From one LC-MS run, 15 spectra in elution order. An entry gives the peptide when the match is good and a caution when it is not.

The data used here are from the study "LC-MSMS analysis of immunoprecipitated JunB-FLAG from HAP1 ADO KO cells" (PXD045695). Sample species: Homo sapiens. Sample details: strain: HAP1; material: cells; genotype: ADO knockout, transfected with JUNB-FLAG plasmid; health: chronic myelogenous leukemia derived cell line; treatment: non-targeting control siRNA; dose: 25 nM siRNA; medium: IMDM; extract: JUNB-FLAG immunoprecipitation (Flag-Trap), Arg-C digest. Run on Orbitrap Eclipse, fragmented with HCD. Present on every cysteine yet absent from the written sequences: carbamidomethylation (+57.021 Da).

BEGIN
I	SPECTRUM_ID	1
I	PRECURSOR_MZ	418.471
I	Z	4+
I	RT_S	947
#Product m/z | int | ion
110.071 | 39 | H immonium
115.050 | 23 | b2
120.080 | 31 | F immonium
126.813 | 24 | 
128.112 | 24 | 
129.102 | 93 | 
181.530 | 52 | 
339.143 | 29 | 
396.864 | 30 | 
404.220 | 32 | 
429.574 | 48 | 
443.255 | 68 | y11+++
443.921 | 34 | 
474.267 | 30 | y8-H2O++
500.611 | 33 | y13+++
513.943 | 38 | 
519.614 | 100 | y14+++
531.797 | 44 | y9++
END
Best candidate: GGGGDHKPQGKKTKFE
Reliability: highly likely
PTMs: none; Molecular formula: C72H115N23O23; Calculated mass: 1669.8536 Da; Observed mass: 1669.855 Da

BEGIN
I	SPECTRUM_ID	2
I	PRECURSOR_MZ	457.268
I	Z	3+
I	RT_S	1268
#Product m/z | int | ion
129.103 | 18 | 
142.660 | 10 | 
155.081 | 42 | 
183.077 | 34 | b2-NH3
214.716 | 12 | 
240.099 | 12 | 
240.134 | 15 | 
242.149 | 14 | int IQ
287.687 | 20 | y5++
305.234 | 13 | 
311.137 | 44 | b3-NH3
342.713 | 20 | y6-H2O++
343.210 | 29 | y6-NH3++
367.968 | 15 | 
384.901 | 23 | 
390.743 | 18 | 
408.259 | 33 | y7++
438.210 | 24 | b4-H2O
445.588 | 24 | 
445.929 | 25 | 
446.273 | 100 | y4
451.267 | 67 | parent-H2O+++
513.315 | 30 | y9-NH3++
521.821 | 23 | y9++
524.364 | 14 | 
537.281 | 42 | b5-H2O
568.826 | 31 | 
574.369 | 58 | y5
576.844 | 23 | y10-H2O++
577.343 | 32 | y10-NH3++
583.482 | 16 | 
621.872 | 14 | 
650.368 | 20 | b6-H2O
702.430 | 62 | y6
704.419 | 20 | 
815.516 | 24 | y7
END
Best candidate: QAQQVIQKGITR
Reliability: highly likely
PTMs: none; Molecular formula: C58H104N20O18; Calculated mass: 1368.7837 Da; Observed mass: 1368.782 Da

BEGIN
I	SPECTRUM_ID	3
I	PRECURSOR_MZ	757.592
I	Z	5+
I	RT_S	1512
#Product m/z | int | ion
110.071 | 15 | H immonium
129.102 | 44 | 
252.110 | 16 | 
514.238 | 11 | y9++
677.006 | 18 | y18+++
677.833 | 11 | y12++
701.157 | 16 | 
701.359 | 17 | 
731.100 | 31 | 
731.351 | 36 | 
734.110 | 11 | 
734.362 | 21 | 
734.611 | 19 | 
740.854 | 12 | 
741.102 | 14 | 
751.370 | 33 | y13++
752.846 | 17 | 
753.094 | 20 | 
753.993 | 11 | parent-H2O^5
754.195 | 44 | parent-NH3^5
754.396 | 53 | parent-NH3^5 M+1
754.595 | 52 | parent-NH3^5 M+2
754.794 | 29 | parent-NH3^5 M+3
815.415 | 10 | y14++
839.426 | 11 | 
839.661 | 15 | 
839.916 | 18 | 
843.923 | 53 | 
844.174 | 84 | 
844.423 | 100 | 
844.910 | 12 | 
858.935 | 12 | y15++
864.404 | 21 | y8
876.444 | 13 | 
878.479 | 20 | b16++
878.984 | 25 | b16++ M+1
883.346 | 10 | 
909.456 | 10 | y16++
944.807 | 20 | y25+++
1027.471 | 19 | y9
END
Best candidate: LGIKPESVQPHRPTTNPNTSKFAQKYGGAEKCSR
Reliability: highly likely
PTMs: only the fixed ones; Molecular formula: C163H263N51O51S; Calculated mass: 3782.9275 Da; Observed mass: 3782.924 Da

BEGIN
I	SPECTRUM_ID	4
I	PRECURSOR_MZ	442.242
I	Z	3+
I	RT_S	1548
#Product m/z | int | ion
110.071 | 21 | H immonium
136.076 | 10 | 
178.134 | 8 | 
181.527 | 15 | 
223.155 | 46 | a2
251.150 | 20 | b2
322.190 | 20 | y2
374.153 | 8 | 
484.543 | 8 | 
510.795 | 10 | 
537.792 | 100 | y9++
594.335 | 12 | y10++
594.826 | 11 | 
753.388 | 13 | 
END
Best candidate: HLPAERVAEFR
Reliability: highly likely
PTMs: none; Molecular formula: C59H93N19O16; Calculated mass: 1323.7048 Da; Observed mass: 1323.704 Da

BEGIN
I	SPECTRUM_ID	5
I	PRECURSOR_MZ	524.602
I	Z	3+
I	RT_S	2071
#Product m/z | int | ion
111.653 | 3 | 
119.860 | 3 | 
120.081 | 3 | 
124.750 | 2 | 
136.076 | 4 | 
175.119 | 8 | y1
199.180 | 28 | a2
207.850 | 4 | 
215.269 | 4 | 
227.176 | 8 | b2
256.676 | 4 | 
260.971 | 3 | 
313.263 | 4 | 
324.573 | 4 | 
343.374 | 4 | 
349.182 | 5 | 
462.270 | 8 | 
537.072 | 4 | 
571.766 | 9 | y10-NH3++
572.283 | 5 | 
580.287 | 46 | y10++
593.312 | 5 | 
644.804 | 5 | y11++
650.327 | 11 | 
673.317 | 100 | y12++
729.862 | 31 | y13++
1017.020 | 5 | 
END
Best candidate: LLGEPRWGQASSDR
Reliability: highly likely
PTMs: none; Molecular formula: C67H106N22O22; Calculated mass: 1570.7852 Da; Observed mass: 1570.784 Da

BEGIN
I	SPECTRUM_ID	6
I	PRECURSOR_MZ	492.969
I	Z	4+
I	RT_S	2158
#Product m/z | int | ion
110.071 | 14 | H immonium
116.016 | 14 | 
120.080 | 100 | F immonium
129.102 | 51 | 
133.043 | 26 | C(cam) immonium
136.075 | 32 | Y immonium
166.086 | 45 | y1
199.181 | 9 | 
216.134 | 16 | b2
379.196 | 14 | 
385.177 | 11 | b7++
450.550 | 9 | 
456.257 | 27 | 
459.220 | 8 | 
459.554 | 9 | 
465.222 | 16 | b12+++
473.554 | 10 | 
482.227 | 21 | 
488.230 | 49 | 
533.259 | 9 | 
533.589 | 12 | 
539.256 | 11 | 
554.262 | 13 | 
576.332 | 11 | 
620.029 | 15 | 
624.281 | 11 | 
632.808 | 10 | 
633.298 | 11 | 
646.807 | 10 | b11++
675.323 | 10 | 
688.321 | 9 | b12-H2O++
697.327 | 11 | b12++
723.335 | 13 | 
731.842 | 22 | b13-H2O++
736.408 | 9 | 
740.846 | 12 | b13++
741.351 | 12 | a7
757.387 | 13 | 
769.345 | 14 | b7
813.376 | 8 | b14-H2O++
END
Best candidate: SKEESAHWVTHTSYCF
Reliability: highly likely
PTMs: only the fixed ones; Molecular formula: C87H121N23O28S; Calculated mass: 1967.8472 Da; Observed mass: 1967.847 Da

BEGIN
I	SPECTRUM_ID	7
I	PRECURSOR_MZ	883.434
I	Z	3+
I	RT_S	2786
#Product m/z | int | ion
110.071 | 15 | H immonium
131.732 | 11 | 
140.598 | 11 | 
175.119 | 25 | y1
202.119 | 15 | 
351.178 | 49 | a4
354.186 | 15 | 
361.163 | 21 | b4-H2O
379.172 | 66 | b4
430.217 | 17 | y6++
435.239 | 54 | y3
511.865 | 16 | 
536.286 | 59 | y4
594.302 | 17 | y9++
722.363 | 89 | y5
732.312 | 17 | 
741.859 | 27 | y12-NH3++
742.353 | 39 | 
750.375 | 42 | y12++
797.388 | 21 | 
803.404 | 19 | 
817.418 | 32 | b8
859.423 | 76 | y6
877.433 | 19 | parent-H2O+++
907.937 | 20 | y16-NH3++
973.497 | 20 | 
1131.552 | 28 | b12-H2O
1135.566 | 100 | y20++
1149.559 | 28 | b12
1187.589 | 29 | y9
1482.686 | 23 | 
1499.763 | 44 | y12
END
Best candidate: GPSHPLDLGTSSPNTSQIHWTPYR
Reliability: highly likely
PTMs: none; Molecular formula: C117H174N34O37; Calculated mass: 2647.2779 Da; Observed mass: 2647.280 Da

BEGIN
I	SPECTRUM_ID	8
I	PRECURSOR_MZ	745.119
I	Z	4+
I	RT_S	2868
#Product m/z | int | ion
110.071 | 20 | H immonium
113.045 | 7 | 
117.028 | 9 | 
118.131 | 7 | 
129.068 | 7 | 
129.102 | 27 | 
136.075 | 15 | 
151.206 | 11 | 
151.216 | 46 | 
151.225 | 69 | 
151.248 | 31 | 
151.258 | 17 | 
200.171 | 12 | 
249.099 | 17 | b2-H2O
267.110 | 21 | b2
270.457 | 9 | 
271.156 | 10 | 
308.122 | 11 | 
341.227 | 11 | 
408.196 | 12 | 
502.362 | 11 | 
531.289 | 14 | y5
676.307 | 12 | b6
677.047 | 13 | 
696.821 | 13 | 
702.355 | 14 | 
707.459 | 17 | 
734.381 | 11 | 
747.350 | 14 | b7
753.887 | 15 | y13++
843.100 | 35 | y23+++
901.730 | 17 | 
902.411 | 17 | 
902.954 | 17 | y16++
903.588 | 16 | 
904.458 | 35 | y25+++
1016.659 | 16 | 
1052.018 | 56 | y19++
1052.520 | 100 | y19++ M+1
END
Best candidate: [+42.0106]-SHPSPQAKPSNPSNPRVFFDVDIGGER
Reliability: highly likely
PTMs: acetylation on the N-terminus; Molecular formula: C130H197N39O42; Calculated mass: 2976.4478 Da; Observed mass: 2976.447 Da

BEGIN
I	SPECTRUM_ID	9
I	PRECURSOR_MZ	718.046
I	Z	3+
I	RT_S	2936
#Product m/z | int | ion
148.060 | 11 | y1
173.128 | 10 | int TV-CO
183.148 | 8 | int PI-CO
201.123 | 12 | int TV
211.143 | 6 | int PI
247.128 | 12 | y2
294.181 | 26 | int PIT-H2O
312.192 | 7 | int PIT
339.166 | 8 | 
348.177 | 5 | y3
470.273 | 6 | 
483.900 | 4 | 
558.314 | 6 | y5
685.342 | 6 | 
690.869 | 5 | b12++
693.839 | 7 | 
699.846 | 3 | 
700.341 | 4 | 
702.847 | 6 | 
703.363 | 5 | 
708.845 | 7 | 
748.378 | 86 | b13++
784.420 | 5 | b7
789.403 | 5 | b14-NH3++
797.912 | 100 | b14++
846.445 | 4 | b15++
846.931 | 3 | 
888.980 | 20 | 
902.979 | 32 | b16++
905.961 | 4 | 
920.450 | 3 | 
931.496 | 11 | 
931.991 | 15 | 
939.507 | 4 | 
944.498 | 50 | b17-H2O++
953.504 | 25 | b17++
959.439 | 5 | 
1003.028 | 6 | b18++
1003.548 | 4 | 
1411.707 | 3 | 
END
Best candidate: RELQSAVPRDVEDVPITVE
Reliability: highly likely
PTMs: none; Molecular formula: C92H154N26O33; Calculated mass: 2151.1172 Da; Observed mass: 2151.116 Da

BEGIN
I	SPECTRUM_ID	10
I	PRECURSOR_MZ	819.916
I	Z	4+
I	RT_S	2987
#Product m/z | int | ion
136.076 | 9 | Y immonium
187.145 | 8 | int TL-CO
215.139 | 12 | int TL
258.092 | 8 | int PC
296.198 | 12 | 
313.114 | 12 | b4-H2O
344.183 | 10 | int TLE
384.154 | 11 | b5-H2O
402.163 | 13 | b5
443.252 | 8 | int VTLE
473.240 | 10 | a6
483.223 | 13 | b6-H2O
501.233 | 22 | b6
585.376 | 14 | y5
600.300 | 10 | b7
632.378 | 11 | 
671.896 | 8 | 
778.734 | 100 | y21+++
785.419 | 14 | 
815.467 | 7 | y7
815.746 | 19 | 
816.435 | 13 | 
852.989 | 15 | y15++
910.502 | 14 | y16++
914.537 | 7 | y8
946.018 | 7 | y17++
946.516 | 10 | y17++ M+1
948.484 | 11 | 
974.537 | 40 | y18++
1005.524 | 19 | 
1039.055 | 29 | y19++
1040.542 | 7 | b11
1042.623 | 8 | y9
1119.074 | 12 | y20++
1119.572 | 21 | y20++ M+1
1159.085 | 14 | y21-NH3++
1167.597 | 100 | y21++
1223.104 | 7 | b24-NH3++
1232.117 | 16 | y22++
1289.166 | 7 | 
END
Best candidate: GGSEAVVTLEPCEGADTYVNGKKVTEPSILR
Reliability: almost certain
PTMs: only the fixed ones; Molecular formula: C140H230N38O50S; Calculated mass: 3275.6344 Da; Observed mass: 3275.635 Da

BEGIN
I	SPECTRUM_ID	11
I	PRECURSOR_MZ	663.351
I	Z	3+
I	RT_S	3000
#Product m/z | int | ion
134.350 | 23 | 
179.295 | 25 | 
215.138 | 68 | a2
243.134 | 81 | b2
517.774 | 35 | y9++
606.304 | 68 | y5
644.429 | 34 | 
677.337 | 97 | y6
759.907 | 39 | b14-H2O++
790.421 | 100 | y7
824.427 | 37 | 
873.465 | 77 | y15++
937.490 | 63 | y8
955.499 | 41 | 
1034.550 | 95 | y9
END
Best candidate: LEVEKAFHPFIAGPYNR
Reliability: highly likely
PTMs: none; Molecular formula: C94H138N24O24; Calculated mass: 1987.0316 Da; Observed mass: 1987.031 Da

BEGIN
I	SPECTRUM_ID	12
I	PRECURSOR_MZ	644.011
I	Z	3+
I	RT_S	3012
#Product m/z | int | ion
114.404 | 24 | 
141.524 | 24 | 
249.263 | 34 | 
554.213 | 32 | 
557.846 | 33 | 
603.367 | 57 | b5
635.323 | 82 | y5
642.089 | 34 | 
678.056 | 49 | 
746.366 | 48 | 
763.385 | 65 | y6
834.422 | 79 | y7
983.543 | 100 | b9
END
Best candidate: VFRSIPPEGLAQSELMR
Reliability: highly likely
PTMs: none; Molecular formula: C85H140N24O25S; Calculated mass: 1929.0142 Da; Observed mass: 1929.011 Da

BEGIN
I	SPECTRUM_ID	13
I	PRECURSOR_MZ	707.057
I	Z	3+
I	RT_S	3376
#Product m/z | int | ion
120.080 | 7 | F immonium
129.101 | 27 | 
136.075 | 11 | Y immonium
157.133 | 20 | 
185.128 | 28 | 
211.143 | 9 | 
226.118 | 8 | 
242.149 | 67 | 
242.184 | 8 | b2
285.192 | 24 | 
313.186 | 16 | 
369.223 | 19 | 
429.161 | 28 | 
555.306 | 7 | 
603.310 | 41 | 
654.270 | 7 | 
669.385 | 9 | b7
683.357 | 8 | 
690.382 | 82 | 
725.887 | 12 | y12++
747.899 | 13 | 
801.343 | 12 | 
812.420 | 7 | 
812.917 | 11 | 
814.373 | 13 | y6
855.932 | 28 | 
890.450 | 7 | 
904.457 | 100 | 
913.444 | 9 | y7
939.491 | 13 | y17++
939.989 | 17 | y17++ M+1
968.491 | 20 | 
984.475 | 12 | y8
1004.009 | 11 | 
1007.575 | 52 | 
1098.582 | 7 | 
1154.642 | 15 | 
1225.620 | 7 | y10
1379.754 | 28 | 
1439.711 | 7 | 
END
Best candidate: LKVGGVDPKQLAVYEEFAR
Reliability: highly likely
PTMs: none; Molecular formula: C97H155N25O28; Calculated mass: 2118.1473 Da; Observed mass: 2118.149 Da
Probably mixed in: LAGAPSEDPQFPKVQWPPR/3 at m/z 707.37, with 185.128 [b2] | 242.149 [b3] | 313.186 [b4] | 369.223 [y3] | 555.306 [y4] | 683.357 [y5] | 1007.575 [y8] | 1154.642 [y9] | 1379.754 [y11]

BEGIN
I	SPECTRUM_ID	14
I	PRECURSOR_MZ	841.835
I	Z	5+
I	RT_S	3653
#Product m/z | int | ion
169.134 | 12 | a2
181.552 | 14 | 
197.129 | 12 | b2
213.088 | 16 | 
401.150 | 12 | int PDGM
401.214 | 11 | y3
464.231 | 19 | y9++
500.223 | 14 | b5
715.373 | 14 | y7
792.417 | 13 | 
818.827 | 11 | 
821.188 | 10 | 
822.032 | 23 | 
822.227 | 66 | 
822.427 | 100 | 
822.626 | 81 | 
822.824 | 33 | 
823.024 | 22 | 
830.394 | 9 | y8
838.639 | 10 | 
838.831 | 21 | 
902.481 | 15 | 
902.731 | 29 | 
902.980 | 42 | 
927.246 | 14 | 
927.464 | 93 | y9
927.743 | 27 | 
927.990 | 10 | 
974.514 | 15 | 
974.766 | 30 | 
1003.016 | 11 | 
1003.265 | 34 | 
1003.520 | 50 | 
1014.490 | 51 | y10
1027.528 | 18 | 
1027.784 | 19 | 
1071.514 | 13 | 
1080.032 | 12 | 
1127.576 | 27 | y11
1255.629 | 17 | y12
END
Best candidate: VPDGMVGLIIGRGGEQINKIQQDSGCKVQISPDSGGLPER
Reliability: about even
Observed mass: 4204.139 Da

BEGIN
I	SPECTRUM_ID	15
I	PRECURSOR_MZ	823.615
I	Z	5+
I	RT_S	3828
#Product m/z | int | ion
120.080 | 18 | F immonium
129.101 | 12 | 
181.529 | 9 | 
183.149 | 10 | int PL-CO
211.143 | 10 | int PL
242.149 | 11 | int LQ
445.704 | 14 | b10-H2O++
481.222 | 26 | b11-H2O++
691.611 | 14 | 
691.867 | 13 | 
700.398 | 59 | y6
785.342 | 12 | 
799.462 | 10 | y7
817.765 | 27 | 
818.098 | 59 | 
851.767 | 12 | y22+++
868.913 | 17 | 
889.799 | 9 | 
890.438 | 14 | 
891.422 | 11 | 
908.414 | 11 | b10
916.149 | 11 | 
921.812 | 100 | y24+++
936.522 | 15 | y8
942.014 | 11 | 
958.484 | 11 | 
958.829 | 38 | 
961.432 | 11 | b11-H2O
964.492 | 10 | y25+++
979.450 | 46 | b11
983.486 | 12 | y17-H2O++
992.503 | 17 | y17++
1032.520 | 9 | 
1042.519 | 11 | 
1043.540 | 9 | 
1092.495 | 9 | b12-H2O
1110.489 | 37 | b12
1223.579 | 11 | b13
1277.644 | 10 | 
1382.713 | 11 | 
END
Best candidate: DSFKAGGSASAMLQPLLDNQVGFKNMQNVEHVPLSLDR
Reliability: highly likely
PTMs: none; Molecular formula: C178H285N51O57S2; Calculated mass: 4113.0412 Da; Observed mass: 4113.039 Da